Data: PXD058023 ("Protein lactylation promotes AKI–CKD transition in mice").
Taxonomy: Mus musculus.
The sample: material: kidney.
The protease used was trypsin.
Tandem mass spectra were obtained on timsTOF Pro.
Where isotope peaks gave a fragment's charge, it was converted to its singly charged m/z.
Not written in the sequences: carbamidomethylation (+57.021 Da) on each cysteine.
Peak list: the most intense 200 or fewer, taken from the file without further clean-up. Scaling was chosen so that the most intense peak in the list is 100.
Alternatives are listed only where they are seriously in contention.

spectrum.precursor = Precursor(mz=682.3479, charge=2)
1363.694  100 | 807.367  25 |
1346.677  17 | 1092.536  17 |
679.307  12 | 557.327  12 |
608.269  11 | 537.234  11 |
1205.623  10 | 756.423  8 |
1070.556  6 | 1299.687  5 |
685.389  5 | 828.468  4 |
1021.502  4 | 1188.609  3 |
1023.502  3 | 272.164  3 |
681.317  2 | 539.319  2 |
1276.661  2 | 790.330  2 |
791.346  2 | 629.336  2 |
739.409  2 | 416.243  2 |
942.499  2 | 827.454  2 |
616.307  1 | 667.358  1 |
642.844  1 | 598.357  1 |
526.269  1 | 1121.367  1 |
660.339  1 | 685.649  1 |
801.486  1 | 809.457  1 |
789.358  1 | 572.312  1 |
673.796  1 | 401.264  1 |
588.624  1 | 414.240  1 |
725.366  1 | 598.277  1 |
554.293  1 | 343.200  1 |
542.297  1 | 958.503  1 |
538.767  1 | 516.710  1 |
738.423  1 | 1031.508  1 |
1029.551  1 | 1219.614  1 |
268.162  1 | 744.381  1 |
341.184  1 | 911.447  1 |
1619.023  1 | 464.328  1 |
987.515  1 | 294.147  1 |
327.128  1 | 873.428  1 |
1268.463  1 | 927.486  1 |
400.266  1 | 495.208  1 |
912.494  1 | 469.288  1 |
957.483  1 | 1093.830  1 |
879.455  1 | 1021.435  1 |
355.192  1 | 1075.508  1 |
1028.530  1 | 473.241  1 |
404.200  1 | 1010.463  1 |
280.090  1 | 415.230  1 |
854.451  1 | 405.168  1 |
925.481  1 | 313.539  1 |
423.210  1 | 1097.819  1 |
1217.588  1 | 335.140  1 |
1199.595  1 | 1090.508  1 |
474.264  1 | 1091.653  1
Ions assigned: 272.164 -> b3 | 294.147 -> y2 | 343.200 -> b4 | 404.200 -> y3-H2O | 414.240 -> b8(2+) | 537.234 -> y4 | 539.319 -> b5-H2O | 557.327 -> b5 | 608.269 -> y5 | 679.307 -> y6 | 685.389 -> b6 | 738.423 -> b7-H2O | 739.409 -> b7-NH3 | 756.423 -> b7 | 789.358 -> y7-H2O | 790.330 -> y7-NH3 | 807.367 -> y7 | 809.457 -> b8-H2O | 827.454 -> b8 | 925.481 -> b9-NH3 | 942.499 -> b9 | 1021.502 -> y8 | 1070.556 -> b10 | 1075.508 -> y9-NH3 | 1092.536 -> y9 | 1188.609 -> y10-NH3 | 1199.595 -> b11-H2O | 1205.623 -> y10 | 1217.588 -> b11 | 1276.661 -> y11 | 1363.694 -> prec
Candidate: SAIAK[+86.0368]QAADQM[+15.9949]K, strong, 90%
Molecular formula: C56H98N16O21S
Cleavages seen: 11 of 11
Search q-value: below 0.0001
Protein: Radixin (Rdx, P26043)
Location: 401-412
Precursor neutral mass: 1362.681 Da
Stretches of unproven order: none